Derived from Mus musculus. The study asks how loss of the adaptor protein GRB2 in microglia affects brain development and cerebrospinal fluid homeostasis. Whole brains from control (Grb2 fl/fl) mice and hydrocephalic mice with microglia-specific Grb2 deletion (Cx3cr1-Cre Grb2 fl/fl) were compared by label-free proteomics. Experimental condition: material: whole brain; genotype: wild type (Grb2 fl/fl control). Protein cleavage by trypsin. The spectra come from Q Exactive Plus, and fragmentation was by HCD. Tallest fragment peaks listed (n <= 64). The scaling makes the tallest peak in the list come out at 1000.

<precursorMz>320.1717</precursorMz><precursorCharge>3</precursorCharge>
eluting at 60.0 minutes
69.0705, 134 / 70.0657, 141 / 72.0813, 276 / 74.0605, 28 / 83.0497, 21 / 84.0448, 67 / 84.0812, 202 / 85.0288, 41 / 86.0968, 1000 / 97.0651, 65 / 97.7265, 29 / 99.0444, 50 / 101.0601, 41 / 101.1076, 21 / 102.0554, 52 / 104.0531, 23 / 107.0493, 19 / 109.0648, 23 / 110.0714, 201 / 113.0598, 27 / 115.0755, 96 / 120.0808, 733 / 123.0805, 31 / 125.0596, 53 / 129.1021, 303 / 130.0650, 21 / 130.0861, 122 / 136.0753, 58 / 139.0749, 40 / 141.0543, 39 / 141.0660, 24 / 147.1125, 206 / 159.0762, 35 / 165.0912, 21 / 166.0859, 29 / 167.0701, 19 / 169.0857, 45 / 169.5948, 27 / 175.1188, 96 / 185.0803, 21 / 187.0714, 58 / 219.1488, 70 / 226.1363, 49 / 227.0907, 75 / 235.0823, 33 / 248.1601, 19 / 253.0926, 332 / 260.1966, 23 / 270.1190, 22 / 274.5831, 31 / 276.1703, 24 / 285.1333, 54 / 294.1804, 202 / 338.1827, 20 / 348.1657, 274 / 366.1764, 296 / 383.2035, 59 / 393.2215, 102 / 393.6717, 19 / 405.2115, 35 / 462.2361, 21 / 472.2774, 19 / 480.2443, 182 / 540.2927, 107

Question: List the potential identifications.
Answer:
- HDIIGEFK, probability 99%

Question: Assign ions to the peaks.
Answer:
  74.0605 y1++
  84.0448 immonium E-H2O
  84.0812 immonium K-NH3
  86.0968 immonium L/I
  101.1076 immonium K
  102.0554 immonium E
  110.0714 immonium H
  120.0808 immonium F
  129.1021 y1-H2O
  130.0861 y1-NH3
  147.1125 y1
  159.0762 internal GE-CO
  187.0714 internal GE
  235.0823 b2-H2O
  253.0926 b2
  276.1703 y2-H2O
  294.1804 y2
  338.1827 a3
  348.1657 b3-H2O
  366.1764 b3
  405.2115 y3-H2O
  462.2361 y4-H2O
  480.2443 y4

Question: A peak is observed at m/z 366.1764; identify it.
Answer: At m/z 366.1764 the ion is b3, which denotes the first 3 residues (HDI), charge 1+.

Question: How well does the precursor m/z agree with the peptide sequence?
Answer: Calculation gives m/z 320.1713, hence an error of +1.3 ppm.

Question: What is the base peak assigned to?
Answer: The peak at m/z 86.0968 comes from immonium L/I, that is, the immonium ion of leucine or isoleucine.